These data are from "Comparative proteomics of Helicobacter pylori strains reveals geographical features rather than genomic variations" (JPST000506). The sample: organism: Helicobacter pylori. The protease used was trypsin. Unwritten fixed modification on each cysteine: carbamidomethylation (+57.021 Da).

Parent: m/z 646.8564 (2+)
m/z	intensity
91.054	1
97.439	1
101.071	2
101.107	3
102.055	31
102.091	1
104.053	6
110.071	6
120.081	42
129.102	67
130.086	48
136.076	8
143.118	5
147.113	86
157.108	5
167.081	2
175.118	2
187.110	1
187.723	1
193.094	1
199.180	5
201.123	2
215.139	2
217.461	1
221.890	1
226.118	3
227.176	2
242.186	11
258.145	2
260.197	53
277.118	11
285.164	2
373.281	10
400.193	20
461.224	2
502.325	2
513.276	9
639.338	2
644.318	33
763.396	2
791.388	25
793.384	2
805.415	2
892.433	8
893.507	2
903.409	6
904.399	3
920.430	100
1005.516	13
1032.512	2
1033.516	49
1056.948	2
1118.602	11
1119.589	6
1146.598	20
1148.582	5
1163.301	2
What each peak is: 147.113 [y1 +K]; 260.197 [y2 +L]; 373.281 [y3 +I]; 502.325 [y4 +E]; 893.507 [y7 +LMF]; 285.164 [b2 +RQ]; 400.193 [b3 +D]; 513.276 [b4 +L]; 644.318 [b5 +M]; 791.388 [b6 +F]; 920.430 [b7 +E]; 1033.516 [b8 +I]; 1146.598 [b9 +L]; 129.102 [y1-H2O]; 130.086 [y1-NH3]; 242.186 [y2-H2O]; 1118.602 [y9-H2O]; 903.409 [b7-NH3]; 763.396 [a6]; 892.433 [a7]; 1005.516 [a8]; 199.180 [int IL-CO]; 227.176 [int IL]; 277.118 [int FE]; 101.071 [immonium Q]; 101.107 [immonium K]; 102.055 [immonium E]; 104.053 [immonium M]; 120.081 [immonium F]; 904.399 [b7-NH3+i]; 1119.589 [y9-H2O+i]
Leading candidate: RQDLMFEILK, secure
Modified residues: none
Error: +1.9 ppm
Intensity explained: 91%
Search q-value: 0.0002
From protein: Transcription termination factor Rho (rho, P56466)
Species: Helicobacter pylori
Measured neutral mass: 1291.698 Da